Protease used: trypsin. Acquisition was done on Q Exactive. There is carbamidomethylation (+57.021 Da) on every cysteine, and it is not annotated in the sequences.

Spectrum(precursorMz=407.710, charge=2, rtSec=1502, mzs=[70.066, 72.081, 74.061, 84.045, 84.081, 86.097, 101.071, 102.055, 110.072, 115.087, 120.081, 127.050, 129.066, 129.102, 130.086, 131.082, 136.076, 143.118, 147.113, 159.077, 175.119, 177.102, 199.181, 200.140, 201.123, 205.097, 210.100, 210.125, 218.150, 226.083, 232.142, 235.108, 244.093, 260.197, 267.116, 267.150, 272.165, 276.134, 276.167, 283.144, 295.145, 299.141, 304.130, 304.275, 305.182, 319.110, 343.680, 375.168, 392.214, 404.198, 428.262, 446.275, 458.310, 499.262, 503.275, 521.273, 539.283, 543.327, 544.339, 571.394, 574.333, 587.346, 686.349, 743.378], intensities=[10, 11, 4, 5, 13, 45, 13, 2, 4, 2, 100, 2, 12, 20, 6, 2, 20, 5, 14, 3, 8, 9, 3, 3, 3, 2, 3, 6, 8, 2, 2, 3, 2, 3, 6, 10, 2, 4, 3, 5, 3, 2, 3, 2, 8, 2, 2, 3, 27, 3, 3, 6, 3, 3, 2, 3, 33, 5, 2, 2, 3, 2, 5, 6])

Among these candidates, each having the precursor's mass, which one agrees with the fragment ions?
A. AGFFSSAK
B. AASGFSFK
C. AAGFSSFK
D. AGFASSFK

The answer is AGFFSSAK, option A.

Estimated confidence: 0.99
Labelled peaks:
84.081,imm(K-NH3)
101.071,a2
120.081,imm(F)
129.066,b2
129.102,y1-H2O
130.086,y1-NH3
131.082,internal SA-CO
147.113,y1
159.077,internal SA
177.102,internal GF-CO
200.140,y2-H2O
201.123,y2-NH3
205.097,internal GF
218.150,y2
235.108,internal FS
267.150,internal FF-CO
276.134,b3
295.145,internal FF
305.182,y3
343.680,y6²⁺
392.214,y4
521.273,y5-H2O
539.283,y5
686.349,y6
743.378,y7